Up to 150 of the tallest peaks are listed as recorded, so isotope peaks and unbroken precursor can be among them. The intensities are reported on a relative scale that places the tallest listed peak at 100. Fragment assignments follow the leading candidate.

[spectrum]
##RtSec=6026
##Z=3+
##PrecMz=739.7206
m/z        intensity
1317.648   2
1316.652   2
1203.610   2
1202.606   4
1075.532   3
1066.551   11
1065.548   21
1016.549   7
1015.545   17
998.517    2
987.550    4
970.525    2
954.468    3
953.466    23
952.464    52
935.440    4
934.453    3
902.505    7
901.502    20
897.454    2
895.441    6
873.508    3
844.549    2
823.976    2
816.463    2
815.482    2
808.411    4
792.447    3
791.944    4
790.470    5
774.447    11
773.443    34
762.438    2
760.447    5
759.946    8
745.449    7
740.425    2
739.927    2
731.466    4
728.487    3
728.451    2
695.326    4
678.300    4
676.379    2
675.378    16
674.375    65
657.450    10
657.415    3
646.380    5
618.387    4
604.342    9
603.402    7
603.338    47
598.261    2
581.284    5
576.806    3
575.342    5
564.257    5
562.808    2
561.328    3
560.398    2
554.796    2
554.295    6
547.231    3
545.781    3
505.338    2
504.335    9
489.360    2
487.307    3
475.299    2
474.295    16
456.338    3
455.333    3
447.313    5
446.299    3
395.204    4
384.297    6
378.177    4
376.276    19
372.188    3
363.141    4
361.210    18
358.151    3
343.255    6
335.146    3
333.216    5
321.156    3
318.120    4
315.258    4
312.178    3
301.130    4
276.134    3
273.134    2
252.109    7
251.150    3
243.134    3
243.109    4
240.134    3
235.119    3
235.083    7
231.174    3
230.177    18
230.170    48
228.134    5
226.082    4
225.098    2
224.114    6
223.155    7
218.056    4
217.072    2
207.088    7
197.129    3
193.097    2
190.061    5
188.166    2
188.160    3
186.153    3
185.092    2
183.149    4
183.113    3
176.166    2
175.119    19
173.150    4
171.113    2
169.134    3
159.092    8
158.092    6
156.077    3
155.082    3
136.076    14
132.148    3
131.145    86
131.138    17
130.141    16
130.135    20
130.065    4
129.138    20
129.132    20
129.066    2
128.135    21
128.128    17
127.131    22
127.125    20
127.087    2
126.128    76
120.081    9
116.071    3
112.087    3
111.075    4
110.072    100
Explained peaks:
- 175.119: y1 +R
- 395.204: y3 +GY
- 581.284: y4 +W
- 695.326: y5 +N
- 808.411: y6 +L
- 895.441: y7 +S
- 952.464: y8 +G
- 1065.548: y9 +I
- 1202.606: y10 +H
- 1316.652: y11 +N
- 361.210: b1 +(tmt)-M
- 474.295: b2 +I
- 603.338: b3 +E
- 674.375: b4 +A
- 773.443: b5 +V
- 901.502: b6 +Q
- 1015.545: b7 +N
- 576.806: b8++ +H
- 158.092: y1-NH3
- 321.156: y2-NH3
- 378.177: y3-NH3
- 564.257: y4-NH3
- 678.300: y5-NH3
- 934.453: y8-H2O
- 935.440: y8-NH3
- 998.517: b7-NH3
- 333.216: a1
- 446.299: a2
- 575.342: a3
- 646.380: a4
- 745.449: a5
- 873.508: a6
- 987.550: a7
- 171.113: int AV
- 223.155: int HI-CO
- 224.114: int NH-CO
- 228.134: int VQ
- 243.109: int QN
- 243.134: int IE
- 251.150: int HI
- 252.109: int NH
- 273.134: int NW-CO
- 301.130: int NW
- 358.151: int NWG
- 372.188: int GSLN
- 110.072: immonium H
- 112.087: immonium R-NH3
- 136.076: immonium Y
- 159.092: immonium W
- 230.170: intact tag
- 126.128: tag reporter
- 127.125: tag reporter
- 127.131: tag reporter
- 128.128: tag reporter
- 128.135: tag reporter
- 129.132: tag reporter
- 129.138: tag reporter
- 130.135: tag reporter
- 130.141: tag reporter
- 131.138: tag reporter
- 131.145: tag reporter
- 111.075: immonium H isotope
- 132.148: tag reporter isotope
- 231.174: intact tag isotope
- 475.299: b2 isotope
- 604.342: b3 isotope
- 675.378: b4 isotope
- 676.379: b4 2nd isotope
- 774.447: b5 isotope
- 902.505: b6 isotope
- 953.466: y8 isotope
- 954.468: y8 2nd isotope
- 1016.549: b7 isotope
- 1066.551: y9 isotope
- 1203.610: y10 isotope
- 1317.648: y11 isotope
Ranked matches:
#1 (tmt)-MIEAVQNHIGSLNWGYR (0.99)
Mods: a TMT 6/10/11-plex tag on the N-terminus
Theoretical neutral mass: 2216.1363 Da
Precursor error: +1.6 ppm
Matched intensity: 78%
Backbone bonds with an ion: 15 of 16
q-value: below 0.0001
Taxon: Homo sapiens
Precursor neutral mass: 2216.140 Da
Order not shown by the fragments: G15-Y16

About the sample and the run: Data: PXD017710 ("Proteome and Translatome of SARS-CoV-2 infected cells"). The sample was sourced from Homo sapiens. Proteolysis was carried out with trypsin. Mass spectrometer: Q Exactive HF. Fragmentation method: HCD.